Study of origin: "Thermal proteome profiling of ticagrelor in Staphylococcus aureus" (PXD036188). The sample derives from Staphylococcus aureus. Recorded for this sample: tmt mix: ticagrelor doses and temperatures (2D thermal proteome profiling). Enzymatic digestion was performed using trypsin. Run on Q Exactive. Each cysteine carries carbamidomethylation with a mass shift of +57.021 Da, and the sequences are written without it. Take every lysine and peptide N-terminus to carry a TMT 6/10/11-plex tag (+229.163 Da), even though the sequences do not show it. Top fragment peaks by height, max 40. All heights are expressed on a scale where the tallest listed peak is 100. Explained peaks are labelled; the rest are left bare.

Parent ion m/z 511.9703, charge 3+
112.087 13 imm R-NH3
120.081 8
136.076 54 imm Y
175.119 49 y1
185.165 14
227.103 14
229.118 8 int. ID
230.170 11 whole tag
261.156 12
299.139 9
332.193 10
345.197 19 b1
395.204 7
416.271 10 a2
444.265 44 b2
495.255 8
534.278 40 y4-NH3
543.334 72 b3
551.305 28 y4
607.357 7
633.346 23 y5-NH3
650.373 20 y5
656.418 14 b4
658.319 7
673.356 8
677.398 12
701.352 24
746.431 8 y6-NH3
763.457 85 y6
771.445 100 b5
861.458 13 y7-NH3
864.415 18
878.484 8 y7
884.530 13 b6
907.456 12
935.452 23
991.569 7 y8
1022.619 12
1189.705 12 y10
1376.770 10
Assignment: DVVIDLVGYRR
How sure: 99%
Elemental formula: C66[13C]4H117N18[15N]O19
Monoisotopic mass: 1532.8878 Da
Observed mass: 1532.889 Da
Stretches of unproven order: G8-R10